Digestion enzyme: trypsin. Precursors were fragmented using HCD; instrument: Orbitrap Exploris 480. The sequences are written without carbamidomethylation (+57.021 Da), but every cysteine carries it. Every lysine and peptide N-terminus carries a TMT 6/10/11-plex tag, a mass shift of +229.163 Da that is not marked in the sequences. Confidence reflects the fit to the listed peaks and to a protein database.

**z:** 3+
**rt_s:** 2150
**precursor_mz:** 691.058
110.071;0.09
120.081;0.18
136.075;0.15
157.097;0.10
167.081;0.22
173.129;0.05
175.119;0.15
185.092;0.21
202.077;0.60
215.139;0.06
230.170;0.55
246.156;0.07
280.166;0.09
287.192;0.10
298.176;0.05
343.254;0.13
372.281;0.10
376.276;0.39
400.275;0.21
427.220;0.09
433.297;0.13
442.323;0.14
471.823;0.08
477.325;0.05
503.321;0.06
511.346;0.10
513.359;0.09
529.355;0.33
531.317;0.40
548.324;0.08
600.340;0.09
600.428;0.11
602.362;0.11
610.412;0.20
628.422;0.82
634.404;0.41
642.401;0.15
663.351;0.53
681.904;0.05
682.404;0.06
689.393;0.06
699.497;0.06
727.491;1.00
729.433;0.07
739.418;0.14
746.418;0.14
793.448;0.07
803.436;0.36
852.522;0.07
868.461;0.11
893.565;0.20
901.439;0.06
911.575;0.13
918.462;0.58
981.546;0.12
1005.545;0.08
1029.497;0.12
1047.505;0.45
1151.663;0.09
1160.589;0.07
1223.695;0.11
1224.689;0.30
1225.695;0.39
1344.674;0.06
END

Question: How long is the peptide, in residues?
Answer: Peptide length = 19 residues.

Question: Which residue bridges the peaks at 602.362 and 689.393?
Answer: Difference 87.031, in line with serine (S) (residue mass 87.032).

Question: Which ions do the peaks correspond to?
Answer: 175.119 y1 +R | 246.156 y2 +A | 602.362 y6 | 689.393 y7 +S | 746.418 y8 +G | 803.436 y9 +G | 918.462 y10 +N[+0.9840] | 1047.505 y11 +E | 1160.589 y12 +I | 1344.674 y14 +PS | 343.254 b1 +I | 442.323 b2 +V | 529.355 b3 +S | 628.422 b4 +V | 727.491 b5 +V | 911.575 b7 +PS | 901.439 y10-17 | 1029.497 y11-18 | 511.346 b3-18 | 610.412 b4-18 | 893.565 b7-18 | 600.428 a4 | 699.497 a5 | 157.097 internal PS-28 | 167.081 internal PS-18 | 185.092 internal PS | 280.166 internal PSI-18 | 298.176 internal PSI | 427.220 internal PSIE | 230.170 whole tag

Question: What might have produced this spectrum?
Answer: IVSVVPSIEN[+0.9840]GGSATAIAR
Estimated probability: 0.99

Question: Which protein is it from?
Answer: Efflux RND transporter periplasmic adaptor subunit (EU348_07725, A0A411DLD6, Chryseobacterium indologenes), residues 269 to 287.

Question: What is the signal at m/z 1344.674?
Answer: m/z 1344.674 represents y14, namely the last 14 residues (PSIENGGSATAIAR), charge 1+.